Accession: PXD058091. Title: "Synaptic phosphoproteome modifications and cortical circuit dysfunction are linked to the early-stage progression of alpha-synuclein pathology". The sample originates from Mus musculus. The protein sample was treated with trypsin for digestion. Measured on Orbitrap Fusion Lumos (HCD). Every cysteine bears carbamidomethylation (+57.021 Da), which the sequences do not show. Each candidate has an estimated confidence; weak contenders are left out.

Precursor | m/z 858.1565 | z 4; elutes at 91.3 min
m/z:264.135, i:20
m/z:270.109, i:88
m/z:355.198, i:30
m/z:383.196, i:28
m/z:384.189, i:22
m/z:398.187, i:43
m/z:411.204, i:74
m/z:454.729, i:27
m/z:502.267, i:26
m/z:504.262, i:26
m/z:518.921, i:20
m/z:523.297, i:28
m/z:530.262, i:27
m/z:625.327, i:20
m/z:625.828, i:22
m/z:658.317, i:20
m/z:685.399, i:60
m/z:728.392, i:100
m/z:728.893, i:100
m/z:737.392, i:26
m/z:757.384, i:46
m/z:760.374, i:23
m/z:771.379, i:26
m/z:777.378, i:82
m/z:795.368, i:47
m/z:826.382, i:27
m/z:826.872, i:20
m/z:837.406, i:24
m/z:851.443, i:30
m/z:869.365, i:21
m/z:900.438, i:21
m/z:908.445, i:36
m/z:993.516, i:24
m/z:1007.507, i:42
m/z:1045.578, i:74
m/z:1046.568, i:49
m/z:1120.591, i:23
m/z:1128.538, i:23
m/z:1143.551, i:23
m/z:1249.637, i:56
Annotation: int. PGD at 270.11, y14-H3PO4++ at 777.38, y10-H3PO4 at 1045.58, y6 at 685.40, b11 at 1249.64, b7 at 795.37, b7++ at 398.19, b9 at 1007.51, b8 at 908.45, int. PGDL at 383.20, y10-H3PO4++ at 523.30, int. PGDLF at 530.26, b8++ at 454.73, y14++ at 826.38, b9++ at 504.26, y10 at 1143.55, b10 at 1120.59, b11++ isotope at 625.83, b6 at 658.32, b11++ at 625.33
Candidates, best first:
1. GIKDDEHIVLEPGDLFPPFS(ph)PPPS(ph)PRGEVK: 0.90
Modified residues: phosphorylation on S20 and phosphorylation on S24
Elemental formula: C150H231N37O51P2
Calculated mass: 3428.6095 Da
Source protein: Transmembrane protein 94 (Tmem94, Q7TSH8)
Measured neutral mass: 3428.597 Da
Stretches of unproven order: G1-E6, P12-F16, P17-S20, P21-S24, P25-K30